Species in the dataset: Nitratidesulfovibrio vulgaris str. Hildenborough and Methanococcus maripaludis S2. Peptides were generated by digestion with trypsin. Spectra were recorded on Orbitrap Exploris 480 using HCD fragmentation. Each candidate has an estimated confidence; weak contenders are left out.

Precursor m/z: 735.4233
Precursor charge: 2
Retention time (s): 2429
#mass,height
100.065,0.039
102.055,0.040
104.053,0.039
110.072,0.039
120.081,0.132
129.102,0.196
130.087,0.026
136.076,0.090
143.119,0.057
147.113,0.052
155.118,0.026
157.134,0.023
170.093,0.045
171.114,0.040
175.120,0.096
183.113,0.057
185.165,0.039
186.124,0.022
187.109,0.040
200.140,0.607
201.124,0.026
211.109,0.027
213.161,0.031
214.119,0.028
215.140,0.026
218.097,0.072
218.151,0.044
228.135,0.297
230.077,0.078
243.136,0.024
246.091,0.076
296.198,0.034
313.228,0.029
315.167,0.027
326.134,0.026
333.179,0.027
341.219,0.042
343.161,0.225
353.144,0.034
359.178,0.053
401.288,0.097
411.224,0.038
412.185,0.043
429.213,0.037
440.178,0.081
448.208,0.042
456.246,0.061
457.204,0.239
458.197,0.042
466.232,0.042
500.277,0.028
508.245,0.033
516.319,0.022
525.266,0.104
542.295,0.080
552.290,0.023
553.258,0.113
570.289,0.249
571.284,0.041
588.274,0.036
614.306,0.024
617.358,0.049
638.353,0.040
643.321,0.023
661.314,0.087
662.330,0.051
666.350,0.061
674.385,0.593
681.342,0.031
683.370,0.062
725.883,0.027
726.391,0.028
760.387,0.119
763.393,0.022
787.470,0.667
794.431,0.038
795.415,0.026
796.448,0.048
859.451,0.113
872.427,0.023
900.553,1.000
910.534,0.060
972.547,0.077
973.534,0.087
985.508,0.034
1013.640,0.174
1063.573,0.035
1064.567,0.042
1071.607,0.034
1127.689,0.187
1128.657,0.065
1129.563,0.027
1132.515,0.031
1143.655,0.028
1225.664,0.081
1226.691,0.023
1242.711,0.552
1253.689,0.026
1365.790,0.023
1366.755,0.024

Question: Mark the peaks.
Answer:
mz,ion
175.120,y1
401.288,y3
516.319,y4
617.358,y5
674.385,y6
787.470,y7
900.553,y8
1013.640,y9
1127.689,y10
1242.711,y11
228.135,b2
343.161,b3
457.204,b4
570.289,b5
683.370,b6
796.448,b7
211.109,b2-NH3
326.134,b3-NH3
440.178,b4-NH3
553.258,b5-NH3
666.350,b6-NH3
200.140,a2
315.167,a3
429.213,a4
542.295,a5
143.119,int. LG-CO
171.114,int. LG
230.077,int. DN
341.219,int. NII
456.246,int. IDNI

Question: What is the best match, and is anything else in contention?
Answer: NIDNIILGTDLIR, very strong
Probably mixed in: NMITGASQADAAVLVVNVDDAK/3 at m/z 734.71, with y1 147.113, y2 218.151, b2 246.091, y3 333.179, b3 359.178, y4 448.208, y6 661.314, y7 760.387, y8 859.451, y10 1071.607